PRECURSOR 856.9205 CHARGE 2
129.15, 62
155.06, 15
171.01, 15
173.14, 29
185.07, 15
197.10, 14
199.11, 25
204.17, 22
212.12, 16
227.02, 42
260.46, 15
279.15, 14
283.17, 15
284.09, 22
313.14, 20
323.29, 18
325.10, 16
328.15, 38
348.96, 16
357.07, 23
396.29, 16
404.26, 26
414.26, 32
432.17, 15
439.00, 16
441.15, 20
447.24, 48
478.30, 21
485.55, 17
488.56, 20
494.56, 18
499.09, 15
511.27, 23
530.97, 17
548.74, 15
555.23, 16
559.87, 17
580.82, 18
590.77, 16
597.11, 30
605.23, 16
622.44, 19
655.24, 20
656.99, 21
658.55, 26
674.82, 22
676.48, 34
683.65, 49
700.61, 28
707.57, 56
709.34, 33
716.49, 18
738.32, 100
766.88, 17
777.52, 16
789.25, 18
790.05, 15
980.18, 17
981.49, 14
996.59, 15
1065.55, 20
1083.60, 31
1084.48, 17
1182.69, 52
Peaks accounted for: 129.15 [y1-H2O], 155.06 [b2-H2O], 173.14 [b2], 204.17 [y2], 212.12 [b3-H2O], 313.14 [b4-H2O], 404.26 [y4], 414.26 [b5-H2O], 432.17 [b5], 622.44 [y6], 996.59 [y10], 1065.55 [y11-H2O], 1083.60 [y11], 1084.48 [y11 isotope], 1182.69 [y12]
Call: ATGTTVVSDSGDFASIGK
Chance of being right: 0.99
Modifications: none | Formula: C72H117N19O29 | Calculated mass: 1711.8265 Da | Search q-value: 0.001 | Organism: Fusarium oxysporum | Residues the ladder does not order: A1-T2, G3-T5, D9-D12, F13-A14, S15-I16, G17-K18

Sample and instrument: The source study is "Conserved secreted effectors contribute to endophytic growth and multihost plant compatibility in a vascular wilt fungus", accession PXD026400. The sample material stems from Fusarium oxysporum f. sp. lycopersici 4287. Proteolytic enzyme: trypsin. MS used: LTQ Orbitrap Elite. Fragments were measured at unit resolution, so match them within 0.5 m/z.